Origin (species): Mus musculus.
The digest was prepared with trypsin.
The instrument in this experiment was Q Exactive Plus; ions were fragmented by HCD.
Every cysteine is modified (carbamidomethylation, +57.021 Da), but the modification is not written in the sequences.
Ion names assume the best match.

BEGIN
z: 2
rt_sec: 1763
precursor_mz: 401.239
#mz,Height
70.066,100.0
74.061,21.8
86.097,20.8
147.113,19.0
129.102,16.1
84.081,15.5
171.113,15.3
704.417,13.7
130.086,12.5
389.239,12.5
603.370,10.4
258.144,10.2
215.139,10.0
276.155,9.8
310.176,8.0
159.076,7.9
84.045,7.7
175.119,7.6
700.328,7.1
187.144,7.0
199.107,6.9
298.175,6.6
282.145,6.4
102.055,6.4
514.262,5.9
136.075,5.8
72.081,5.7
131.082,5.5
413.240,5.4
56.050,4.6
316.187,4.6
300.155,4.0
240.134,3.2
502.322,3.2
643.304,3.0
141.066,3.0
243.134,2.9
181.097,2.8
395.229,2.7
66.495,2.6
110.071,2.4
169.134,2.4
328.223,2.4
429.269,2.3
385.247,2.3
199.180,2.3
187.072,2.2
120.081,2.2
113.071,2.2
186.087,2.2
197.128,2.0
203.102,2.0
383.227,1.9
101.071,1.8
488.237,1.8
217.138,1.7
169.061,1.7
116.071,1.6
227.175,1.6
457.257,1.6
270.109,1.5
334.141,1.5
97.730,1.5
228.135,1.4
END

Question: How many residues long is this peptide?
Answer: 7 amino acid residues.

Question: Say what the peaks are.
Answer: 147.113 (y1 +K), 276.155 (y2 +E), 389.239 (y3 +I), 502.322 (y4 +I), 603.370 (y5 +T), 704.417 (y6 +T), 199.107 (b2 +PT), 300.155 (b3 +T), 413.240 (b4 +I), 129.102 (y1-18), 130.086 (y1-17), 258.144 (y2-18), 181.097 (b2-18), 282.145 (b3-18), 395.229 (b4-18), 171.113 (a2), 187.144 (int. TI-28), 197.128 (int. TI-18), 199.180 (int. II-28), 203.102 (int. TT), 215.139 (int. TI), 227.175 (int. II), 243.134 (int. IE), 298.175 (int. TTI-18), 316.187 (int. TTI), 328.223 (int. TII), 429.269 (int. TTII), 70.066 (Imm-P), 74.061 (Imm-T), 84.045 (Imm-E-18), 84.081 (Imm-K-17), 86.097 (Imm-L/I), 102.055 (Imm-E)

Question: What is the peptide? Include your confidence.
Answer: PTTIIEK
Certainty: 98%

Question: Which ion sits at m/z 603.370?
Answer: That peak, m/z 603.370, is y5: the last 5 residues (TIIEK), charge 1+.

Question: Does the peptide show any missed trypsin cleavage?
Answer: It has none.